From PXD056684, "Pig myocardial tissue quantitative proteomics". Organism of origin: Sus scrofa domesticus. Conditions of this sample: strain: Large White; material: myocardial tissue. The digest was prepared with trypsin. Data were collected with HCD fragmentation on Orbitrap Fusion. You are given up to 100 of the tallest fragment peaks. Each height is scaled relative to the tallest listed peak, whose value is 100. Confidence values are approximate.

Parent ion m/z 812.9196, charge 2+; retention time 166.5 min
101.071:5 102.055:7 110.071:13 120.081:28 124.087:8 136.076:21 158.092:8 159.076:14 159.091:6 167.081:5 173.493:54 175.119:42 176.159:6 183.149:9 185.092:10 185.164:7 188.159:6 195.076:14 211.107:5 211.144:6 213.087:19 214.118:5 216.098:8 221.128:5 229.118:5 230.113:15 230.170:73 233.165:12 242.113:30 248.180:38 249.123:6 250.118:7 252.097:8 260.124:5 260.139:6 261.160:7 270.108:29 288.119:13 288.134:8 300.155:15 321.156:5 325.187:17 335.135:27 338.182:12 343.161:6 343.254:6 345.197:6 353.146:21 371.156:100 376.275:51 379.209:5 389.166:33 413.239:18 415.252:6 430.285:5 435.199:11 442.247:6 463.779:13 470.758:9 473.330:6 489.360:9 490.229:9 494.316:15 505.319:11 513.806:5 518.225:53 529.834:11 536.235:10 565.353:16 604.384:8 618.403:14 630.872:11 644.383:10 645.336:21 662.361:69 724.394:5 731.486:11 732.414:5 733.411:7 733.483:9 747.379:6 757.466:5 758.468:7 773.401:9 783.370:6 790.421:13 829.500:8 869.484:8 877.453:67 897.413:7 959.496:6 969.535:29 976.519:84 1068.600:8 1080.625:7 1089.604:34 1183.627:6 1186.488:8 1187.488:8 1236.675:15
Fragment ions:
y(1): 175.119
y(2): 338.182
y(5): 662.361
y(6): 790.421
y(7): 877.453
y(8): 976.519
y(9): 1089.604
y(10): 1236.675
b(3): 288.119
b(4): 389.166
b(5): 536.235
y(1)-17: 158.092
y(2)-17: 321.156
y(3)-17: 435.199
y(5)-17: 645.336
y(8)-17: 959.496
b(2)-18: 213.087
b(3)-18: 270.108
b(4)-18: 371.156
b(5)-18: 518.225
a(1): 102.055
a(3): 260.124
internal TG: 159.076
internal PL-28: 183.149
internal PL: 211.144
internal SQ: 216.098
internal TF-28: 221.128
internal FI-28: 233.165
internal TF: 249.123
internal FI: 261.160
internal PLN: 325.187
imm Q: 101.071
imm F: 120.081
imm Y: 136.076
Peptide candidates:
1) [Acetyl]-STGTFIVSQPLNYR | confident, 99%
Modifications: acetylation on the N-terminus; Formula: C73H113N19O23; Precursor mass error: -0.6 ppm; Intensity explained: 50%; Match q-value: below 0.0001; From protein: 4-trimethylaminobutyraldehyde dehydrogenase (ALDH9A1, Q29228); Precursor neutral mass: 1623.825 Da; Stretches of unproven order: S1-G3, P10-N12